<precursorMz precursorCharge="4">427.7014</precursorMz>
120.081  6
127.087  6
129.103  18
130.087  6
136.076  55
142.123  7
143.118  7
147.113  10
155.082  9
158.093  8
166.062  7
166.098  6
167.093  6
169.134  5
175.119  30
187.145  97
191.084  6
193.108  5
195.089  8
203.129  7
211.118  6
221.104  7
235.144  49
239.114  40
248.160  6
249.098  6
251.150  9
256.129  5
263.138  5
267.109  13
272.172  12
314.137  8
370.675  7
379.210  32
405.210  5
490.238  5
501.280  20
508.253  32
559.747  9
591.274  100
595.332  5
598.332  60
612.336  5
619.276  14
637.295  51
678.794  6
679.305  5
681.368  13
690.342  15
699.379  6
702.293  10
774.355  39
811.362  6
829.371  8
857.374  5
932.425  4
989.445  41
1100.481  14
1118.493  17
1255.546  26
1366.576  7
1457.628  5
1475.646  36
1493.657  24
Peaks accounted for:
175.119  y1 +R
379.210  y3 +GF
508.253  y4 +E
637.295  y5 +E
774.355  y6 +H
932.425  y8 +GT
989.445  y9 +G
1118.493  y10 +E
559.747  y10²⁺
1255.546  y11 +H
1493.657  y13 +HT
158.093  y1-NH3
490.238  y4-H2O
1100.481  y10-H2O
1475.646  y13-H2O
187.145  a2
211.118  HT-CO internal
221.104  HT-H2O internal
239.114  HT internal
249.098  HE-H2O internal
251.150  IH internal
267.109  HE internal
120.081  imm. F
Candidate: TIHTHEGGTHEEGFR
Estimated confidence: 0.99
Calculated mass: 1706.7761 Da
Precursor neutral mass: 1706.776 Da

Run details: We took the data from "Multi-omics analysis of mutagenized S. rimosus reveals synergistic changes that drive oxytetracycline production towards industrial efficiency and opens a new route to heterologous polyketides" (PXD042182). This one is from Streptomyces rimosus subsp. rimosus. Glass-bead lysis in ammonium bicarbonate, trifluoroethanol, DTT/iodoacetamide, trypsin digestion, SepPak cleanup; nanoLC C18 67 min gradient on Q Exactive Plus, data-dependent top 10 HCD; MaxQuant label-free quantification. Sample details: material: cells. Enzyme used for proteolysis: trypsin. Where isotope peaks gave a fragment's charge, it was converted to its singly charged m/z.